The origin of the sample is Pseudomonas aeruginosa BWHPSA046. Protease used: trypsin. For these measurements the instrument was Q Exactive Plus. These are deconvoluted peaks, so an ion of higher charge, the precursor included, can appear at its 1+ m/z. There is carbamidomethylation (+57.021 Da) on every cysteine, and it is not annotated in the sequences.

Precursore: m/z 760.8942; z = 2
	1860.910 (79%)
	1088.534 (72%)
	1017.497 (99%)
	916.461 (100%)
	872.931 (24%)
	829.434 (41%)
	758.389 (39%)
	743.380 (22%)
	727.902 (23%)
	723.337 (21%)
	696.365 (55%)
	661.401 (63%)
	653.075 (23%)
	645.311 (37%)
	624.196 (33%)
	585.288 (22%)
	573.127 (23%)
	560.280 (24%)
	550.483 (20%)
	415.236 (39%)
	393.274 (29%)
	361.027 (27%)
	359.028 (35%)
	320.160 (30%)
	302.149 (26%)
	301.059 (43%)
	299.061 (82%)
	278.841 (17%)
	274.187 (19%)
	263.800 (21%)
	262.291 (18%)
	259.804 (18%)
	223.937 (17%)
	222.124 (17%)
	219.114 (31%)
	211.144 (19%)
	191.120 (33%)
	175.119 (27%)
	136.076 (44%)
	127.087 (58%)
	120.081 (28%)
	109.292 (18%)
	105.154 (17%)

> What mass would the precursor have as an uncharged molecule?
From (m/z − 1.00728) × 2 we get 1519.774 Da.

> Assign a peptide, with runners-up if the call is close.
AFTLATSALNNQGGR - firm

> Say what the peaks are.
120.081,immonium F
175.119,y1
191.120,a2
219.114,b2
302.149,b3-18
320.160,b3
415.236,b4-18
645.311,y6
758.389,y7
829.434,y8
916.461,y9
1017.497,y10
1088.534,y11

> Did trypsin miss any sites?
No, none.

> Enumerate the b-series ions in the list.
b2 and b3.

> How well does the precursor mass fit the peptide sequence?
The error is -0.3 ppm, given a calculated m/z of 760.8944.